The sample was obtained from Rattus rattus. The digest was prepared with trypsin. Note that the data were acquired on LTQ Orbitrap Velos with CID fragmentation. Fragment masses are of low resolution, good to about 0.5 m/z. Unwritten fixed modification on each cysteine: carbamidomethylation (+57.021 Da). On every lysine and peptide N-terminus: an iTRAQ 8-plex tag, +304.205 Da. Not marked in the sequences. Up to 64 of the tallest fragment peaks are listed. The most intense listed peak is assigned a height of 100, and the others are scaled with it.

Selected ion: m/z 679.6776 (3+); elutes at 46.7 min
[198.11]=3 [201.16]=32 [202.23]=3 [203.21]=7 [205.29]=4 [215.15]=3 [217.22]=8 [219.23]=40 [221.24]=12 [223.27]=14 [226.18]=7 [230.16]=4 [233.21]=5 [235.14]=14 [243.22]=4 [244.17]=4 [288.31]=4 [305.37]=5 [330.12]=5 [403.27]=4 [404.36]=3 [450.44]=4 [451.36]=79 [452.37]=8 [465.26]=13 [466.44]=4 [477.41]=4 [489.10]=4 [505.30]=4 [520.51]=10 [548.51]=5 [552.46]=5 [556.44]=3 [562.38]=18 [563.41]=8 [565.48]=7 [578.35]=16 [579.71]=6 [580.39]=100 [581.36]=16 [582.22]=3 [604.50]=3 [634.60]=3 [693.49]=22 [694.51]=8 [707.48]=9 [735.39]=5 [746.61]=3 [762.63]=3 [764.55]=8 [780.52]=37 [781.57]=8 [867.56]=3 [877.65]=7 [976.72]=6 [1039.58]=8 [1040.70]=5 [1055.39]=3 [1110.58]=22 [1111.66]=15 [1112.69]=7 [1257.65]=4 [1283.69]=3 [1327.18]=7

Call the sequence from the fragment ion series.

Charge 3+ and m/z 679.6776 put the neutral mass of the precursor at 2036.011 Da.

y ladder as read from the C-terminus, with water plus a proton (19.018) as the base:
y1 451.36: +432.34 = K(+304.21)
y2 580.39: +129.03 = E
y3 693.49: +113.10 = L/I
y4 780.52: +87.03 = S
Whole peptide (MH+) minus the last y ion: 1256.50 = a stretch of undetermined residues

b series, read from the N-terminus, starting from a proton (1.007):
b1 465.26: +464.25 = C(+57.02) with the terminal +304.21
b2 578.35: +113.09 = L/I
b3 707.48: +129.13 = E
b4 867.56: +160.08 = C(+57.02)
b6 1039.58: +172.02 = a gap that could be A + T, or D + G
b7 1110.58: +71.00 = A
b8 1257.65: +147.07 = F

Putting the steps together: CLEC[gap 172.02]AFSLEK. This is not a full sequence. Each L may be isoleucine.

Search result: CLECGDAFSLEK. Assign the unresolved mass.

172.02 = GD (calculated 172.048)
The whole peptide comes to 2036.017 Da, against 2036.011 measured.

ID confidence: very strong
Explained peaks: {"y2": 580.39, "y1": 451.36, "y4": 780.52, "y3": 693.49, "b7": 1110.58, "y2-H2O": 562.38, "y2 isotope": 581.36, "b2": 578.35, "b7 isotope": 1111.66, "b1": 465.26, "b6++": 520.51, "b3": 707.48, "y1 isotope": 452.37, "y4 isotope": 781.57, "y3 isotope": 694.51, "b6": 1039.58, "y1++": 226.18, "b6 isotope": 1040.70, "b1 isotope": 466.44, "b8": 1257.65, "b4": 867.56}